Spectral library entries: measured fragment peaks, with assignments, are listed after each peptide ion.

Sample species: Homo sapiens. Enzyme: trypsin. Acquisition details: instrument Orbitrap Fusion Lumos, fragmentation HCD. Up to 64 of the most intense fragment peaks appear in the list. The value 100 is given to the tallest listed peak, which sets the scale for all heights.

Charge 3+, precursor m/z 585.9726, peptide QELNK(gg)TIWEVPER
(147.112; 9)
(159.091; 24) <imm W>
(167.081; 5)
(170.060; 6)
(175.118; 20) <y1>
(178.204; 14)
(178.224; 30)
(183.148; 4)
(213.086; 5)
(215.138; 6) <internal-TI>
(227.100; 5)
(230.114; 6) <a2>
(240.096; 7) <b2-H2O>
(244.089; 5)
(258.364; 4)
(299.102; 5)
(316.128; 9) <internal-WE>
(354.173; 5)
(357.183; 6)
(370.695; 5)
(371.196; 5) <b3>
(384.187; 17) <y3-NH3>
(388.189; 8)
(399.695; 13) <y6-NH3++>
(401.214; 42) <y3>
(417.256; 15)
(439.264; 6)
(439.746; 6)
(448.257; 10)
(500.284; 41) <y4>
(523.286; 5)
(532.281; 5)
(561.263; 5)
(575.359; 12)
(603.324; 8)
(629.325; 48) <y5>
(644.378; 6)
(654.329; 8)
(679.351; 18)
(746.383; 7)
(748.400; 6)
(782.386; 6) <b12-H2O++>
(783.371; 6)
(792.419; 13)
(793.395; 13)
(810.409; 6) <b6-H2O>
(811.408; 7)
(815.405; 100) <y6>
(820.355; 8)
(861.402; 5)
(866.478; 12)
(889.488; 27)
(906.482; 10)
(923.496; 7) <b7-H2O>
(928.479; 12) <y7>
(929.456; 7)
(1205.635; 5)
Estimated probability: 99%

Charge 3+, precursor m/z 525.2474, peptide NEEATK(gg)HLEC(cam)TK
(132.349; 8)
(147.112; 23) <y1>
(171.076; 12)
(172.312; 11)
(173.128; 43)
(178.215; 80)
(185.056; 13)
(199.072; 23)
(201.123; 36)
(216.097; 57) <a2>
(226.083; 29) <b2-H2O>
(244.092; 42) <b2>
(262.181; 10)
(280.095; 10)
(304.683; 11)
(373.138; 13) <b3>
(375.596; 13)
(408.190; 23) <y3>
(424.707; 21)
(462.222; 23)
(469.888; 14)
(481.232; 17)
(484.896; 17)
(490.898; 16)
(500.316; 13)
(507.896; 22)
(513.238; 17)
(515.263; 14) <y7++>
(519.218; 13) <y4-H2O>
(519.571; 15) <parent-NH3+++>
(537.240; 32) <y4>
(544.285; 15)
(558.916; 13)
(565.787; 49) <y8++>
(588.766; 15)
(589.305; 16)
(599.799; 19)
(601.304; 91) <y9++>
(628.311; 16)
(637.311; 25)
(648.312; 18)
(650.318; 59) <y5>
(656.821; 70) <y10-H2O++>
(665.825; 100) <y10++>
(685.341; 14)
(721.334; 30) <y11-H2O++>
(721.847; 16) <y11-NH3++>
(730.356; 33) <y11++>
(735.332; 20)
(735.841; 32)
(749.338; 73)
(787.377; 67) <y6>
(789.418; 23)
(848.406; 34)
Estimated probability: 99%

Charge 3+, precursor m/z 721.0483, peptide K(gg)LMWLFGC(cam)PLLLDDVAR
(159.092; 11) <imm W>
(178.220; 100)
(183.149; 11)
(194.531; 9)
(201.123; 9)
(206.297; 11)
(217.155; 11)
(271.443; 10)
(345.224; 13) <y3>
(500.182; 11)
(506.299; 26) <y9++>
(575.279; 24) <y5>
(623.306; 14)
(674.203; 15)
(688.360; 51) <y6>
(694.343; 24)
(786.426; 17) <b5>
(801.446; 37) <y7>
(829.109; 14)
(857.066; 14)
(914.516; 15) <y8>
(922.451; 22)
(978.505; 12)
(990.526; 17) <b7>
(993.492; 25)
(1011.587; 66) <y9>
(1150.573; 17) <b8>
Estimated probability: 99%

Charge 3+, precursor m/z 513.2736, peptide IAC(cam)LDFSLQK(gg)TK
(131.117; 14)
(133.042; 19) <imm C(cam)>
(136.076; 12)
(145.006; 12)
(146.297; 11)
(147.113; 18) <y1>
(157.133; 40) <a2>
(177.102; 16)
(178.223; 100)
(185.128; 20) <b2>
(185.611; 12)
(201.124; 20) <internal-SL>
(207.347; 10)
(221.128; 36)
(232.074; 24) <internal-AC(cam)>
(235.076; 12)
(235.109; 15) <internal-FS>
(235.143; 12)
(242.150; 18) <internal-LQ>
(246.127; 58) <internal-C(cam)L-CO>
(248.159; 29) <y2>
(254.151; 15)
(261.157; 13)
(274.124; 21) <internal-C(cam)L>
(332.124; 15)
(344.196; 19) <internal-K(gg)T>
(345.160; 32) <b3>
(354.173; 15)
(389.150; 59) <internal-C(cam)LD>
(401.218; 14)
(460.185; 20) <internal-AC(cam)LD>
(470.270; 13)
(490.300; 91) <y3>
(573.272; 17) <b5>
(600.352; 38) <y4-H2O>
(601.336; 71) <y4-NH3>
(618.360; 71) <y4>
(619.352; 18)
(704.360; 14) <y11-NH3++>
(731.444; 43) <y5>
(776.426; 20)
(789.353; 17) <b7-H2O>
(818.473; 52) <y6>
(819.466; 15)
(965.540; 31) <y7>
(1080.566; 42) <y8>
(1081.589; 30)
(1193.666; 29) <y9>
(1301.374; 14)
Estimated probability: 98%

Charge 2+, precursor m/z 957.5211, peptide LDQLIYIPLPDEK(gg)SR
(178.207; 25)
(178.228; 17)
(206.905; 3)
(209.320; 3)
(355.237; 4)
(357.176; 18) <b3>
(442.269; 4)
(470.260; 17) <b4>
(583.345; 10) <b5>
(633.327; 11) <y4>
(746.405; 11) <b6>
(845.410; 9) <y6>
(1000.575; 4)
(1055.545; 100) <y8>
(1168.631; 16) <y9>
(1230.686; 6)
(1331.690; 42) <y10>
(1412.659; 4)
(1444.773; 9) <y11>
Estimated probability: 99%